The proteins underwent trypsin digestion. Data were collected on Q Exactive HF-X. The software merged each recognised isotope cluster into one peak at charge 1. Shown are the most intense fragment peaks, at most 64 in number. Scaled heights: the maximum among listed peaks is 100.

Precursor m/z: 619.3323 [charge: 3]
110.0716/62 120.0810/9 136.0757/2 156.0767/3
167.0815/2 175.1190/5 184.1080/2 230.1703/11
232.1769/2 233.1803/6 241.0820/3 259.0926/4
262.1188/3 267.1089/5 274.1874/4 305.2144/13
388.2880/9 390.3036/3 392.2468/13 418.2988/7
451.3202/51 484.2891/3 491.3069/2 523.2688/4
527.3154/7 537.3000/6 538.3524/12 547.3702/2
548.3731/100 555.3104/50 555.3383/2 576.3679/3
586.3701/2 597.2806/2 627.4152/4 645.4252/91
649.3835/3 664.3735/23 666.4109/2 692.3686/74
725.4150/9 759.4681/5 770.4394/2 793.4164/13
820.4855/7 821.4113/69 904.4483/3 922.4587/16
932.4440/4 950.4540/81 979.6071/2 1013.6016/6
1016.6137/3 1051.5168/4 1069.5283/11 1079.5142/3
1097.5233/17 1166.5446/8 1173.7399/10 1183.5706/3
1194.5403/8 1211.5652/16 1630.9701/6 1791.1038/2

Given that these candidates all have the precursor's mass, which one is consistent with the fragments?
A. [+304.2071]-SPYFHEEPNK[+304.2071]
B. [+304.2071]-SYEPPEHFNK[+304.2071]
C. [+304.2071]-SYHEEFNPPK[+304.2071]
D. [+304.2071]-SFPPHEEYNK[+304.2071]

The answer is [+304.2071]-SYHEEFNPPK[+304.2071], option C. Series b and y, matched ions: 2 for A, 3 for B, 11 for C and 2 for D.

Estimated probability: 99%
Interpreted peaks: 110.0716 H immonium; 120.0810 F immonium; 136.0757 Y immonium; 241.0820 EE-H2O internal; 259.0926 EE internal; 262.1188 FN internal; 267.1089 HE internal; 305.2144 cleaved tag; 392.2468 b1; 451.3202 y1; 527.3154 a2; 537.3000 b2-H2O; 548.3731 y2; 555.3104 b2; 597.2806 b7-H2O++; 627.4152 y3-H2O; 645.4252 y3; 664.3735 a3; 692.3686 b3; 759.4681 y4; 793.4164 a4; 821.4113 b4; 922.4587 a5; 932.4440 b5-H2O; 950.4540 b5; 1069.5283 a6; 1079.5142 b6-H2O; 1097.5233 b6; 1183.5706 a7; 1194.5403 b7-NH3; 1211.5652 b7